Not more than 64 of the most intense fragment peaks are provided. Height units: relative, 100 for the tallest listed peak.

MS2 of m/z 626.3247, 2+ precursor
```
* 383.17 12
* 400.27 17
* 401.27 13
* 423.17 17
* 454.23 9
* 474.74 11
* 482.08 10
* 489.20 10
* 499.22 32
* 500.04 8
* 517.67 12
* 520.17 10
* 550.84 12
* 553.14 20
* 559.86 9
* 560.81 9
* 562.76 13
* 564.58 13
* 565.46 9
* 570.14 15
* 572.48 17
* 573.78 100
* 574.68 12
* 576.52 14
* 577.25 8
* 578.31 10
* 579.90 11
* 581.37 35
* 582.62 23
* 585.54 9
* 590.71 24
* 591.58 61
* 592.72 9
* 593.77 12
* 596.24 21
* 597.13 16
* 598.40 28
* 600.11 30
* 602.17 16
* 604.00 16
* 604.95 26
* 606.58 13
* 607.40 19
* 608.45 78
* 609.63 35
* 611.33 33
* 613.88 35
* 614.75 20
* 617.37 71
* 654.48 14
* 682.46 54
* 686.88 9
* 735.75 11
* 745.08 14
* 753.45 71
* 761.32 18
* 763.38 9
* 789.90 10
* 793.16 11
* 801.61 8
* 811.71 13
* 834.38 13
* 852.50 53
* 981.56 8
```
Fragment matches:
b4-NH3: 383.17
b4: 400.27
y4: 423.17
b5: 499.22
b5+i: 500.04
y6: 581.37
precursor-H2O^2: 617.37
y7: 682.46
y8: 753.45
y9: 852.50
y10: 981.56
Best match: VGNEVATGTGPNK[+8.0142]
Confidence: 0.99
Modifications: a heavy SILAC label on K13 | Elemental formula: C45[13C]6H86N14[15N]2O20 | Intensity explained: 27% | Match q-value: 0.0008 | Source protein: Double-stranded RNA-binding protein Staufen homolog 2 (Stau2, Q8CJ67) | Position in protein: 346-358 | Observed mass: 1250.635 Da

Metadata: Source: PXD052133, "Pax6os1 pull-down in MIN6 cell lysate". Sampled organism(s): Mus musculus. Sample conditions: strain: MIN6; material: cell lysate; treatment: RNA pull-down; bait: Pax6os1 (heavy) mixed with Slc16a1 3' UTR control (light). Digest: trypsin. Spectra from Orbitrap Fusion, fragmentation method CID. Fragment tolerance: 0.5 m/z.